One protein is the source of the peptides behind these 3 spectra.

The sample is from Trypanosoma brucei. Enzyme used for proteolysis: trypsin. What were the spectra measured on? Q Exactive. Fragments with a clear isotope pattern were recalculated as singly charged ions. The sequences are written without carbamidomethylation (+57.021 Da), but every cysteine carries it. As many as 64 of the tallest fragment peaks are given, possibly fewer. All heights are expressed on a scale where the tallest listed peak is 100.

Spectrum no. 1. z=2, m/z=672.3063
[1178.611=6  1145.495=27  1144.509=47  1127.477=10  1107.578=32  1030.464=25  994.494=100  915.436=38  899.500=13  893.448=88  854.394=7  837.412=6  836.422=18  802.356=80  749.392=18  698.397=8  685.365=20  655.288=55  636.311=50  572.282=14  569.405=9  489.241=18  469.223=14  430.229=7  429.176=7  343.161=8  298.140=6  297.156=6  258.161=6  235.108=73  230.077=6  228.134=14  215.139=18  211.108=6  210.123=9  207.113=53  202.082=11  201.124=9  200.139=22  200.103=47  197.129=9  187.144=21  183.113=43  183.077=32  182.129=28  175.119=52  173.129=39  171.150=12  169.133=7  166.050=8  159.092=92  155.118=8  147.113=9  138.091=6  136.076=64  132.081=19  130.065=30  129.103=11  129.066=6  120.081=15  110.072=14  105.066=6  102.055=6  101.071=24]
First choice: AQNDLFGEYMR - 0.99
Explained peaks: y(6) = 802.356 | imm. Y = 136.076 | y(5) = 655.288 | y(1) = 175.119 | y(9) = 1144.509 | b(2) = 200.103 | y(7) = 915.436 | b(2)-NH3 = 183.077 | y(8) = 1030.464 | imm. Q = 101.071 | imm. F = 120.081 | y(3) = 469.223 | y(9)-NH3 = 1127.477 | internal NDL = 343.161 | b(4) = 429.176 | imm. E = 102.055

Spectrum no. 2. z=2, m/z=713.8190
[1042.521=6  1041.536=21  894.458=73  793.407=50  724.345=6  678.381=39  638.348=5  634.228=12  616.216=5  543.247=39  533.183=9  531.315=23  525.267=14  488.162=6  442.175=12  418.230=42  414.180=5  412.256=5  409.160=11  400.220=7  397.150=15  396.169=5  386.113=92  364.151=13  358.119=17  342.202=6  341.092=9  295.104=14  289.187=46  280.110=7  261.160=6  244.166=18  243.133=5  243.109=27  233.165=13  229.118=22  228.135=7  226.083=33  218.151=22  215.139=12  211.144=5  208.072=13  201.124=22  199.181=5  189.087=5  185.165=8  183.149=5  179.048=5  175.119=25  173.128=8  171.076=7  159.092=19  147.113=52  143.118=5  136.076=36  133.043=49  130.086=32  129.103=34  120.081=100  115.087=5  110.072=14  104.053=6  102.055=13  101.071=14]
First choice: [Gln->pyro-Glu]-QNCFTDFIEAAK - 0.99
Explained peaks: imm. F = 120.081 | b(3) = 386.113 | y(8) = 894.458 | y(1) = 147.113 | y(7) = 793.407 | imm. C(cam) = 133.043 | y(3) = 289.187 | y(4) = 418.230 | y(6) = 678.381 | y(1)-H2O = 129.103 | b(2) = 226.083 | y(1)-NH3 = 130.086 | y(5) = 531.315 | y(2) = 218.151 | y(2)-NH3 = 201.124 | y(9) = 1041.536 | a(3) = 358.119 | imm. Q = 101.071 | internal FI-CO = 233.165 | imm. E = 102.055 | internal FTD = 364.151 | b(2)-H2O = 208.072 | internal IE-CO = 215.139 | b(5) = 634.228 | b(4) = 533.183 | y(4)-H2O = 400.220 | internal FI = 261.160 | b(5)-H2O = 616.216 | internal IE = 243.133

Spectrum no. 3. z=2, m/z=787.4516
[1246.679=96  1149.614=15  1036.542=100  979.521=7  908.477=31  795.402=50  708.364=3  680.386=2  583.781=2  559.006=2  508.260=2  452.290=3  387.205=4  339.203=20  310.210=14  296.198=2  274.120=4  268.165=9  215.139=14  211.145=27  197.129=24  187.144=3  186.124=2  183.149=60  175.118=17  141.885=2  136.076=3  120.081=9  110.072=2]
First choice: ITIPIGAISSLFADR - 0.99
Explained peaks: y(10) = 1036.542 | y(12) = 1246.679 | internal IP-CO = 183.149 | y(7) = 795.402 | y(8) = 908.477 | internal IP = 211.145 | b(2)-H2O = 197.129 | internal PIGA = 339.203 | y(1) = 175.118 | y(11) = 1149.614 | b(2) = 215.139 | b(3)-H2O = 310.210 | imm. F = 120.081 | internal PIG = 268.165 | y(9) = 979.521 | y(6) = 708.364 | internal PIGAI = 452.290 | a(2) = 187.144 | y(13)^2+ = 680.386 | y(4) = 508.260

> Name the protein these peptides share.
Prolyl endopeptidase (Tb10.6k15.2520, Q38AG2).

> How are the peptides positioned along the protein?
AQNDLFGEYMR (43-53), ITIPIGAISSLFADR (371-385), QNCFTDFIEAAK (519-530).

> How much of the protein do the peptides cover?
In residues: 38 of 698, or 5%.